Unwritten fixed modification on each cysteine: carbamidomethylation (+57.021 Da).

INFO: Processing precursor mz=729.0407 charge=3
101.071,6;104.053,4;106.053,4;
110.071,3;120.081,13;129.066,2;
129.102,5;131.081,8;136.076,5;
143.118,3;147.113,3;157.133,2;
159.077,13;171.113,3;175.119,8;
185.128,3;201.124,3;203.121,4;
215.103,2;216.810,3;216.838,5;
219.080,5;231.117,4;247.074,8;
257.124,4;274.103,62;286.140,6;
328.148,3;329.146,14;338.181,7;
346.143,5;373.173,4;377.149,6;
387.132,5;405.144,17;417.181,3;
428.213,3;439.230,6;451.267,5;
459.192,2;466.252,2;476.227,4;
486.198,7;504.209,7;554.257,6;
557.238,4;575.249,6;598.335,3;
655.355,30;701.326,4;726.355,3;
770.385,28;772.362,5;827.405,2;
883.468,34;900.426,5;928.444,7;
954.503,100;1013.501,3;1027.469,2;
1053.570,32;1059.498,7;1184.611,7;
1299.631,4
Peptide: FANSLVGVQQQLQAFN(deam)TYR, probability 0.99
Molecular formula: C98H149N27O30
Monoisotopic mass: 2184.0964 Da
Precursor mass error: +1.8 ppm
Source protein: Spectrin beta chain, non-erythrocytic 1 (SPTBN1, Q01082)
Position in protein: 330-348
Species: Homo sapiens
Precursor neutral mass: 2184.100 Da
Order not fixed by the main ion series: F1-S4, L5-Q11
Annotated peaks: 175.119 (y1) | 338.181 (y2) | 439.230 (y3) | 554.257 (y4) | 701.326 (y5) | 772.362 (y6) | 900.426 (y7) | 1013.501 (y8) | 883.468 (y15^2) | 101.071 (imm Q) | 120.081 (imm F) | 136.076 (imm Y)

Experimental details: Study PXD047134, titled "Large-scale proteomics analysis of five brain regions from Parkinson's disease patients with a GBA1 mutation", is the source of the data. The origin of the sample is Homo sapiens. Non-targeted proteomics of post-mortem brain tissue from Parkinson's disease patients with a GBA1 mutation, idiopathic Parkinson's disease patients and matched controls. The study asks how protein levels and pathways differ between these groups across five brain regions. Recorded for this sample: material: brain tissue; clinical group: control. Peptides were produced with trypsin as the protease. The measurements used Q Exactive HF as the mass spectrometer and HCD for fragmentation.